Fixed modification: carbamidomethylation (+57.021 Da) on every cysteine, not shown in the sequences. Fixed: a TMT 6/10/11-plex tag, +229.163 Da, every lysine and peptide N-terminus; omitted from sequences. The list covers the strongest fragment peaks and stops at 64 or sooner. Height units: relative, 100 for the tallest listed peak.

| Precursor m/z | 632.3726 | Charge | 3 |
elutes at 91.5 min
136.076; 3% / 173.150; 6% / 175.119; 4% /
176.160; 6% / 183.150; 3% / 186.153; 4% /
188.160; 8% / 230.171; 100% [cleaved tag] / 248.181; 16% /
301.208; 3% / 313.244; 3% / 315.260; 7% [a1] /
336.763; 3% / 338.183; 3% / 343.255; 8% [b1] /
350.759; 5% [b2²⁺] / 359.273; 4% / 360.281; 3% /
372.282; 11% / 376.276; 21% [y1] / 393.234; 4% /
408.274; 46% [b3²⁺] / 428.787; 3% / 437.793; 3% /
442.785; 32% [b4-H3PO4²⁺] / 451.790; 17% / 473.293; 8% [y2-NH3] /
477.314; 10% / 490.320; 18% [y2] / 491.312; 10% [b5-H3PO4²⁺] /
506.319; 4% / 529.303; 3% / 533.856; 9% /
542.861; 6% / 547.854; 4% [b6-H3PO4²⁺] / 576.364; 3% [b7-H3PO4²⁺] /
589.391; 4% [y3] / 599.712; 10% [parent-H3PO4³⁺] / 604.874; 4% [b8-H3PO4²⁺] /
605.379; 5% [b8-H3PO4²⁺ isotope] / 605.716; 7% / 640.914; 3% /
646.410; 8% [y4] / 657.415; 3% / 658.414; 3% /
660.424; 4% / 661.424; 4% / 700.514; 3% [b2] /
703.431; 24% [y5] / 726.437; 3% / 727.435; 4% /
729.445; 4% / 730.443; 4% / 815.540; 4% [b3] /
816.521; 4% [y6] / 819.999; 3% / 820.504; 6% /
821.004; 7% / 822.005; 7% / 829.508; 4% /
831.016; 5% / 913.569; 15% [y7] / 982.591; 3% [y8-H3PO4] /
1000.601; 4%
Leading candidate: IKDS[Phospho]PLGGVNK 0.99
Calculated monoisotopic mass: 1894.0897 Da
Matched intensity: 62%
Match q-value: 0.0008
Source protein: Speckle targeted PIP5K1A-regulated poly(A) polymerase (Tut1, Q8R3F9)
Residues: 652-662
Organism: Mus musculus
Measured neutral mass: 1894.096 Da
Order taken from the database: none

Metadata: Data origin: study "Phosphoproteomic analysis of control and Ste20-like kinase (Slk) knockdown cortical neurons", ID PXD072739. Sample origin: Mus musculus. The study asks which phosphorylation sites in mouse cortical neurons depend on the kinase SLK. Cultured neurons were transduced with control or shRNA against Slk lentivirus (5 replicates each), TMT10plex-labelled, combined, phospho-enriched and fractionated, so each run holds all conditions mixed. Experimental condition: material: cultured cortical neurons; time: 14-15 days in vitro; medium: Basal Medium Eagle with B-27, FBS, glucose, L-glutamine; extract: phosphopeptide enrichment; mixed conditions: control vector (channels 126-128C) and Slk knockdown shRNA (channels 129N-131). Protein digestion was performed with trypsin. Instrument used: Q Exactive. Fragmentation used: HCD.